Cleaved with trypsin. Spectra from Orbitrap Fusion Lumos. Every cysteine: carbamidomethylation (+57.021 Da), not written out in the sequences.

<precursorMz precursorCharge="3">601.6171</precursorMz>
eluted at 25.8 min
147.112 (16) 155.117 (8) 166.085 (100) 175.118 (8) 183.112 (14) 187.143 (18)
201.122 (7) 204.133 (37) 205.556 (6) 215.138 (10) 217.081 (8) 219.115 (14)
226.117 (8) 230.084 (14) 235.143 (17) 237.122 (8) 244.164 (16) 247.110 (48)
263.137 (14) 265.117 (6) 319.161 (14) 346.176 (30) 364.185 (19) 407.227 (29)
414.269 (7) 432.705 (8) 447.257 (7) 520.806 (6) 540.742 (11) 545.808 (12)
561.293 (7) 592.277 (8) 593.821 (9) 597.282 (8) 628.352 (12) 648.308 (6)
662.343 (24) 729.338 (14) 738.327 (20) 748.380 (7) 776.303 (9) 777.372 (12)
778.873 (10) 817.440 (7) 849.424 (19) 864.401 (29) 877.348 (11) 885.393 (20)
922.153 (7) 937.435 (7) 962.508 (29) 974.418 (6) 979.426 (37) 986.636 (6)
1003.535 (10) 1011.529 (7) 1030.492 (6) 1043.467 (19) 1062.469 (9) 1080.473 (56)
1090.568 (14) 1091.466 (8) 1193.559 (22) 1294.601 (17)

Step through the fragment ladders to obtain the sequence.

A precursor at m/z 601.6171 with charge 3+ means a neutral mass of 1801.829 Da.

y ladder, starting at 19.018 for water plus a proton, read from the C-terminus:
y1 147.112: +128.094 = K
y2 204.133: +57.021 = G
y3 319.161: +115.028 = D
y4 447.257: +128.096 = K
y5 561.293: +114.036 = N
y6 662.343: +101.050 = T
y7 777.372: +115.029 = D
y8 864.401: +87.029 = S
y9 979.426: +115.025 = D
y10 1080.473: +101.047 = T
y11 1193.559: +113.086 = L/I
y12 1294.601: +101.042 = T
Last y ion to whole peptide (MH+): 508.24 = an unread stretch

b series, N-terminal residue first, counted from a proton (1.007):
b2 247.110: +246.103 = a mass that would fit M(+15.99) + V
b3 346.176: +99.066 = V

b 346.176 plus y 1294.601 differs from the neutral mass plus two protons by 163.07 = Y

Putting the steps together: <gap 246.103>VYTLTDSDTNKDGK. This is not a full sequence. L = Leu or Ile.

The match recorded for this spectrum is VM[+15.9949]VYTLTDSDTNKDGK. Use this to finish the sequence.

Gap 246.103 -> VM[+15.9949] (246.104)
Calculated mass 1801.840 Da; observed 1801.829 Da.

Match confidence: firm, 99%
Labelled peaks: {"147.112": "y1", "204.133": "y2", "319.161": "y3", "447.257": "y4", "561.293": "y5", "662.343": "y6", "777.372": "y7", "864.401": "y8", "432.705": "y8++", "979.426": "y9", "1080.473": "y10", "540.742": "y10++", "1193.559": "y11", "597.282": "y11++", "1294.601": "y12", "729.338": "y13++", "778.873": "y14++", "247.110": "b2", "346.176": "b3", "1062.469": "y10-H2O", "183.112": "b2-CH4SO", "592.277": "b5-H2O", "219.115": "a2", "187.143": "internal TL-CO", "215.138": "internal TL", "217.081": "internal TD", "235.143": "internal VY-CO", "237.122": "internal YT-CO", "263.137": "internal VY", "265.117": "internal YT", "364.185": "internal VYT"}
Another precursor seems to contribute: ASGTFSEDPYK (2+, m/z 601.27): y3 407.227, y6 738.327, y7 885.393, y9 1043.467